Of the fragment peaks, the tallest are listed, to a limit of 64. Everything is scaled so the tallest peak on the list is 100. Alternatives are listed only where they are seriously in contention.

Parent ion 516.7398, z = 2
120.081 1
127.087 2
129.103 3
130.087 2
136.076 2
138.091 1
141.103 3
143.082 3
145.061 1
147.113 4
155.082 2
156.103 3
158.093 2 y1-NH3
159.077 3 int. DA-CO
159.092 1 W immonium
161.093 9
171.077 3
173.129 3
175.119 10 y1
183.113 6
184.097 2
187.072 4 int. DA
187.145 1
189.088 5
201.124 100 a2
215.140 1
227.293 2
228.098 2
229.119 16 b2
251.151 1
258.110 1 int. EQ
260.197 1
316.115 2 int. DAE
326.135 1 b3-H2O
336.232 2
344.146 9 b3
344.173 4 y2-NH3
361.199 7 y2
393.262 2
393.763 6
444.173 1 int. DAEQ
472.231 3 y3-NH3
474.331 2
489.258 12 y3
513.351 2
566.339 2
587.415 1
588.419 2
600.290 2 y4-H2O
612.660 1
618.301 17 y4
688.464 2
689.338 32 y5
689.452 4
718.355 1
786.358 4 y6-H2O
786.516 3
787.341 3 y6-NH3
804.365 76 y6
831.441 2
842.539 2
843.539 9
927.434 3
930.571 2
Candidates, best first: {"DLDAEQWR": "99%"}
Formula: C44H65N13O16 | Matched intensity: 73% | Bond coverage: 6 of 7 | Neutral mass: 1031.465 Da | Residues the ladder does not order: D1-L2

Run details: The sample is from Arabidopsis thaliana. Sample details: strain: Col-0; material: seedlings, 7-day-old; extract: streptavidin pull-down of biotinylated proteins, on-bead trypsin digest. Digestion was done with trypsin. The fragmentation method was HCD, and the measurements were made on Orbitrap Exploris 480.